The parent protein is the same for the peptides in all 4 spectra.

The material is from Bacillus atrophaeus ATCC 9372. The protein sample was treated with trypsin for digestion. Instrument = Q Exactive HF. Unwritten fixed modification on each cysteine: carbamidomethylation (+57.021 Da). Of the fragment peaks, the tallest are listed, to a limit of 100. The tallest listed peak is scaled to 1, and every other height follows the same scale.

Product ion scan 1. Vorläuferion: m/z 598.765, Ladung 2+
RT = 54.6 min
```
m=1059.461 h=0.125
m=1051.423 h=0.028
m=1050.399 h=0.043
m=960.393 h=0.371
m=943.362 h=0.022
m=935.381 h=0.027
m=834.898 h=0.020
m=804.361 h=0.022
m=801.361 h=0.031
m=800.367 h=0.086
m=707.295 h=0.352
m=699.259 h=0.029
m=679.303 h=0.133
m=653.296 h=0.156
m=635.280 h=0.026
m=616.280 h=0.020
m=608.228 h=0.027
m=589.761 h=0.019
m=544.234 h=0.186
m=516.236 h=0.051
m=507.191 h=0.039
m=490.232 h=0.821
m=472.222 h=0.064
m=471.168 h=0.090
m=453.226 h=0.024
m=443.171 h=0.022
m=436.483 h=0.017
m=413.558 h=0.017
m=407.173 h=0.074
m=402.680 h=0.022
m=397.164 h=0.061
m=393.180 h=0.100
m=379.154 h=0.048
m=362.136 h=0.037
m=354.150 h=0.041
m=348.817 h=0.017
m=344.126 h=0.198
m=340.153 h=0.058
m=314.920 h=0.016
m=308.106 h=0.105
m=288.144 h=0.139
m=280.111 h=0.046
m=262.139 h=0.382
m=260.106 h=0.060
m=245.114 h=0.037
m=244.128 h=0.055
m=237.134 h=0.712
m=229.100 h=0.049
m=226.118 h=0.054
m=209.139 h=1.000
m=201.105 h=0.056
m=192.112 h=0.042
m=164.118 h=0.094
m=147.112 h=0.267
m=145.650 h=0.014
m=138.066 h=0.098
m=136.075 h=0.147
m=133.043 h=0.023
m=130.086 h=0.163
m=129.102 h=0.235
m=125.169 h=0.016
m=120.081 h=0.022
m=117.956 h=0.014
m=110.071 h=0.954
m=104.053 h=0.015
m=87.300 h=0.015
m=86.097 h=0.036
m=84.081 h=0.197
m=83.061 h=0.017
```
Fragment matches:
  147.112 y1
  262.139 y2
  393.180 y3
  490.232 y4
  653.296 y5
  800.367 y6
  960.393 y7
  1059.461 y8
  237.134 b2
  397.164 b3
  544.234 b4
  707.295 b5
  354.150 b5(2+)
  402.680 b6(2+)
  935.381 b7
  129.102 y1-H2O
  130.086 y1-NH3
  244.128 y2-H2O
  245.114 y2-NH3
  472.222 y4-H2O
  635.280 y5-H2O
  943.362 y7-NH3
  379.154 b3-H2O
  209.139 a2
  516.236 a4
  679.303 a5
  589.761 precursor-H2O(2+)
  201.105 int(PM-CO)
  229.100 int(PM)
  260.106 int(VC)
  280.111 int(CF-CO)
  308.106 int(CF)
  344.126 int(PMD)
  407.173 int(VCF)
  471.168 int(CFY)
  507.191 int(YPMD)
  84.081 Imm-K-NH3
  104.053 Imm-M
  110.071 Imm-H
  120.081 Imm-F
  133.043 Imm-C(cam)
  136.075 Imm-Y
Peptide candidates: {"HVCFYPMDK": 0.99}

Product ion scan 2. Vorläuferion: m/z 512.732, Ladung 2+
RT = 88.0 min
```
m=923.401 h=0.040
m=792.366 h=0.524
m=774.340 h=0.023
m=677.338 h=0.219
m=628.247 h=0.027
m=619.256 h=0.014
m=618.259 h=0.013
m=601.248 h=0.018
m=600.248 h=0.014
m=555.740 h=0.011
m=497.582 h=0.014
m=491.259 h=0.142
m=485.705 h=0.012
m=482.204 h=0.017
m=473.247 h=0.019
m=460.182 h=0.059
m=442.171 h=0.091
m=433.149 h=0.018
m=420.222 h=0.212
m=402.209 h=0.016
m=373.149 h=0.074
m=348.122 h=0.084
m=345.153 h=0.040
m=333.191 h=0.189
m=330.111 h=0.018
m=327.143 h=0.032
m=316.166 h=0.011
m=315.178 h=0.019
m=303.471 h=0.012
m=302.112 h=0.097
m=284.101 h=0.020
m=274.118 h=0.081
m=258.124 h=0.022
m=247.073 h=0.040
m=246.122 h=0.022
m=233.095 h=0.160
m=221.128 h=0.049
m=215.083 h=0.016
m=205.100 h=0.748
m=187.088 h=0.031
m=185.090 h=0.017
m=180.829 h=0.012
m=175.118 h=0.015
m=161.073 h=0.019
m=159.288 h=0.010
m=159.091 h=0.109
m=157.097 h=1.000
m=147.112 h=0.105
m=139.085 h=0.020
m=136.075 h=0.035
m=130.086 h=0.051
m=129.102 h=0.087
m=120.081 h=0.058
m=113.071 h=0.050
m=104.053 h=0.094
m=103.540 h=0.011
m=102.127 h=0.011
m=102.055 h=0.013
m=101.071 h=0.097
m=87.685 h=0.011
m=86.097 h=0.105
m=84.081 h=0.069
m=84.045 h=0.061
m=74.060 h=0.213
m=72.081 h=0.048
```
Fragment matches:
  147.112 y1
  333.191 y2
  420.222 y3
  491.259 y4
  677.338 y5
  792.366 y6
  923.401 y7
  233.095 b2
  348.122 b3
  129.102 y1-H2O
  130.086 y1-NH3
  315.178 y2-H2O
  316.166 y2-NH3
  402.209 y3-H2O
  473.247 y4-H2O
  215.083 b2-H2O
  330.111 b3-H2O
  74.060 a1
  205.100 a2
  246.122 int(SW-CO)
  247.073 int(MD)
  258.124 int(WA)
  274.118 int(SW)
  302.112 int(DW)
  327.143 int(WAS-H2O)
  345.153 int(WAS)
  373.149 int(DWA)
  433.149 int(MDW)
  460.182 int(DWAS)
  84.081 Imm-K-NH3
  104.053 Imm-M
  159.091 Imm-W
Peptide candidates: {"TMDWASWK": 0.99}

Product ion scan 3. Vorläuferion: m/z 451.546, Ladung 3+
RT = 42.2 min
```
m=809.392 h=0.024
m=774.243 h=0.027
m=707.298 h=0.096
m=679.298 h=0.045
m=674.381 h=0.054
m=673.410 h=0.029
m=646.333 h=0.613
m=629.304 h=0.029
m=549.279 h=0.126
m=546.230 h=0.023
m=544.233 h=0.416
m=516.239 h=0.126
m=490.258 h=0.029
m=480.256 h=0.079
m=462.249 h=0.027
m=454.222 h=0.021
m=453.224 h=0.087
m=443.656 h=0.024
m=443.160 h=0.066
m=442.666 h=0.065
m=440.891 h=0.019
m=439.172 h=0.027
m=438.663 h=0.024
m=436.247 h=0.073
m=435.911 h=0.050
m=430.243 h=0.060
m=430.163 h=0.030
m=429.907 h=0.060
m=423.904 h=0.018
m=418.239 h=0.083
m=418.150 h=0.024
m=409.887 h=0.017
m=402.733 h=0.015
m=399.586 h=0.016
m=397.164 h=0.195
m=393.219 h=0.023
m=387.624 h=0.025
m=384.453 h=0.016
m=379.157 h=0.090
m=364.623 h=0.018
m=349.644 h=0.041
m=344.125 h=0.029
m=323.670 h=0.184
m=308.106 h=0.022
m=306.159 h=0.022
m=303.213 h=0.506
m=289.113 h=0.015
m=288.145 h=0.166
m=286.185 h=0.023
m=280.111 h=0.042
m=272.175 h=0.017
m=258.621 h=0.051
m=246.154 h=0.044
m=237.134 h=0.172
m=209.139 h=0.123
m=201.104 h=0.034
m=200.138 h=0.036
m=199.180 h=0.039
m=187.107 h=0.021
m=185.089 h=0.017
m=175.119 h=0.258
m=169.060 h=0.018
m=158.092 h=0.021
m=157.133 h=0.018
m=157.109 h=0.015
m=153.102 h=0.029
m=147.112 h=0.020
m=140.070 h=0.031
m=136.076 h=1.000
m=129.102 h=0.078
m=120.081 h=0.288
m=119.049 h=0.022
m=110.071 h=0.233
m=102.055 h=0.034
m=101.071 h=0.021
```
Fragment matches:
  175.119 y1
  303.213 y2
  418.239 y3
  549.279 y4
  646.333 y5
  323.670 y5(2+)
  809.392 y6
  237.134 b2
  397.164 b3
  544.233 b4
  707.298 b5
  157.109 y1-H2O
  158.092 y1-NH3
  286.185 y2-NH3
  629.304 y5-NH3
  379.157 b3-H2O
  209.139 a2
  516.239 a4
  679.298 a5
  280.111 int(CF-CO)
  308.106 int(CF)
  344.125 int(PMD)
  110.071 Imm-H
  120.081 Imm-F
  136.076 Imm-Y
Peptide candidates: {"HVCFYPMDKR": 0.99}

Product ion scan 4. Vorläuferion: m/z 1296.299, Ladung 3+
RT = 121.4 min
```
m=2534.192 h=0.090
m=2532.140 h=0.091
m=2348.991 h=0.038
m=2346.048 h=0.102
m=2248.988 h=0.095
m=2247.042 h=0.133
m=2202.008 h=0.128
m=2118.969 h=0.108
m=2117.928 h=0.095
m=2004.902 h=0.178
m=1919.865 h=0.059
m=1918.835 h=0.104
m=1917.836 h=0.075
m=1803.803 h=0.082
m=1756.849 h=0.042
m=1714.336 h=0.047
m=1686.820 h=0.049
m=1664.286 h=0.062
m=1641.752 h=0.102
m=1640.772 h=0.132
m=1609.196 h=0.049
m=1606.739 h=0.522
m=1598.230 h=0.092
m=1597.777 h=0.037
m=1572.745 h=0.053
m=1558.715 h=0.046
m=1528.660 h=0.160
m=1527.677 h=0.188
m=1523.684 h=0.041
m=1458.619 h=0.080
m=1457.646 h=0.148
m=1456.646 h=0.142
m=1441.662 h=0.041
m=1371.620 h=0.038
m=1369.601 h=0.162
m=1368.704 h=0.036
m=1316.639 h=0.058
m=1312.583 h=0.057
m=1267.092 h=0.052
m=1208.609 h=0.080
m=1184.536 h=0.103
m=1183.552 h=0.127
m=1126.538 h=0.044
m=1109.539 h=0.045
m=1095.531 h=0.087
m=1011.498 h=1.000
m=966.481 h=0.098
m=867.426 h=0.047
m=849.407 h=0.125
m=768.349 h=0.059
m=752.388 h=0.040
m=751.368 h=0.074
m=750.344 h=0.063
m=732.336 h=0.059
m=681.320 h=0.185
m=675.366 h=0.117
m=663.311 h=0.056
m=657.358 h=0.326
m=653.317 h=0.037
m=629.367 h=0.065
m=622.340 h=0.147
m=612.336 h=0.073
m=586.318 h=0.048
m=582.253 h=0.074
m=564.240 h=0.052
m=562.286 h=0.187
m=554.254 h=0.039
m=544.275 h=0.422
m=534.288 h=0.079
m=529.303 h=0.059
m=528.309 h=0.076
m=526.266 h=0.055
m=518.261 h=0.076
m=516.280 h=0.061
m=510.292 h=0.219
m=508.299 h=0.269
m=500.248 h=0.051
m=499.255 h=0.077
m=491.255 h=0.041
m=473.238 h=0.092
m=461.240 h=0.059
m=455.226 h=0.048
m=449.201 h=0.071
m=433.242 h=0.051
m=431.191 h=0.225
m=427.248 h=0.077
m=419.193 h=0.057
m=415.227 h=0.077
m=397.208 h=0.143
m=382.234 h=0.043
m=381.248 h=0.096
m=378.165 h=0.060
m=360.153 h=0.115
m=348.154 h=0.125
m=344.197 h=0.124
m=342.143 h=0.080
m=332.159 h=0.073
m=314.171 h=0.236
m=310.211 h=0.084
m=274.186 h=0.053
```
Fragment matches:
  274.186 y2
  508.299 y4
  622.340 y5
  1011.498 y8
  1126.538 y9
  1183.552 y10
  1312.583 y11
  1369.601 y12
  1456.646 y13
  1527.677 y14
  1640.772 y15
  1803.803 y16
  1917.836 y17
  2004.902 y18
  2247.042 y20
  1606.739 y29(2+)
  314.171 b3
  461.240 b4
  562.286 b5
  675.366 b6
  1597.777 y29-H2O(2+)
  1598.230 y29-NH3(2+)
  544.275 b5-H2O
  657.358 b6-H2O
  433.242 a4
  534.288 a5
  332.159 int(PAY)
  348.154 int(AEF)
  360.153 int(EFT-H2O)
  378.165 int(EFT)
  419.193 int(PAYS)
  449.201 int(AEFT)
  582.253 int(PAYSY)
  681.320 int(PAYSYV)
  1457.646 y13 M+1
  1918.835 y17 M+1
Peptide candidates: {"LAEFTIPAYSYVSVVELSNYLASGEGDPYENPHVR": 0.99}

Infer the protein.
Coproheme decarboxylase (chdC, A0ABN3ZEB8).

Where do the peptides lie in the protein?
TMDWASWK (25-32), LAEFTIPAYSYVSVVELSNYLASGEGDPYENPHVR (100-134), HVCFYPMDK (146-154), HVCFYPMDKR (146-155).

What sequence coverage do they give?
Of the 254 residues in the protein, the peptides cover 53, or 21%.